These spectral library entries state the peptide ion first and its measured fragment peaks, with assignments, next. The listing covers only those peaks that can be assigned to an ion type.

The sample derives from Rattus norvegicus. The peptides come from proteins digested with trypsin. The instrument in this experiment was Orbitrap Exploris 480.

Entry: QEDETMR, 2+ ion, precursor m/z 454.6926
175.119(100) y1
230.114(13) a2
240.099(12) b2-H2O
241.082(20) b2-NH3
306.160(26) y2
407.207(41) y3
445.686(57) parent-H2O 2+
536.250(27) y4
651.276(54) y5
Assignment confidence: 0.99

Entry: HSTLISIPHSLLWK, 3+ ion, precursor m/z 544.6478
129.102(100) y1-H2O
147.113(30) y1
159.092(21) immonium W
225.098(19) b2
333.193(9) y2
439.231(13) b4
552.315(9) b5
611.352(14) a6
621.335(22) b6-H2O
639.344(9) b6
646.395(12) y5
783.452(20) y6
880.505(50) y7
Assignment confidence: 0.99

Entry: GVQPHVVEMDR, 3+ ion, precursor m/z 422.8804
129.102(100) a2
157.097(13) b2
175.119(26) y1
290.146(3) y2
421.186(4) y3
550.231(9) y4
649.297(23) y5
699.393(23) b7-H2O
717.407(4) b7
748.366(17) y6
885.423(24) y7
982.480(4) y8
1092.523(9) b10
Assignment confidence: 0.99